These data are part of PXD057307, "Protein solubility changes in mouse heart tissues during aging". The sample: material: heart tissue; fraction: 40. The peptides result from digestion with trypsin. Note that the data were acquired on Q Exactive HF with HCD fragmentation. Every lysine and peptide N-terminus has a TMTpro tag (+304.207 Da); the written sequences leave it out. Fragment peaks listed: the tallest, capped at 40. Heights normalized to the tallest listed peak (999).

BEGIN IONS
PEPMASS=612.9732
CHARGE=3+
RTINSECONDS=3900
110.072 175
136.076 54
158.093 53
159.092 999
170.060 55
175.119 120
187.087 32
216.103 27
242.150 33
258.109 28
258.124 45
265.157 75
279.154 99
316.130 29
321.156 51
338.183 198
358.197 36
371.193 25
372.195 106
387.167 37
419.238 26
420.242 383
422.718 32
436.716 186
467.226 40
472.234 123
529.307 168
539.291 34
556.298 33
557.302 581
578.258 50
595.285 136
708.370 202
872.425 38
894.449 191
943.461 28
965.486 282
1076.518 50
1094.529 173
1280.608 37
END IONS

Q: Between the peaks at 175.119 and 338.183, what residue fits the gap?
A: The distance between the peaks is 163.064, which fits the residue mass of tyrosine (Y), 163.063.

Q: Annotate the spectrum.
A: 175.119 (y1 +R), 338.183 (y2 +Y), 467.226 (y3 +E), 595.285 (y4 +Q), 708.370 (y5 +L), 894.449 (y6 +W), 965.486 (y7 +A), 1094.529 (y8 +E), 1280.608 (y9 +W), 420.242 (b1 +D), 557.302 (b2 +H), 279.154 (b2²⁺), 372.195 (b3²⁺ +W), 872.425 (b4 +E), 436.716 (b4²⁺), 943.461 (b5 +A), 472.234 (b5²⁺), 158.093 (y1-NH3), 321.156 (y2-NH3), 578.258 (y4-NH3), 1076.518 (y8-H2O), 539.291 (b2-H2O), 529.307 (a2), 242.150 (internal LQ), 258.109 (internal QE), 258.124 (internal AW), 316.130 (internal WE), 371.193 (internal LQE), 387.167 (internal WEA), 110.072 (imm. H), 136.076 (imm. Y), 159.092 (imm. W)

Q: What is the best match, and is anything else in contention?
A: DHWEAWLQEYR
Confidence: confident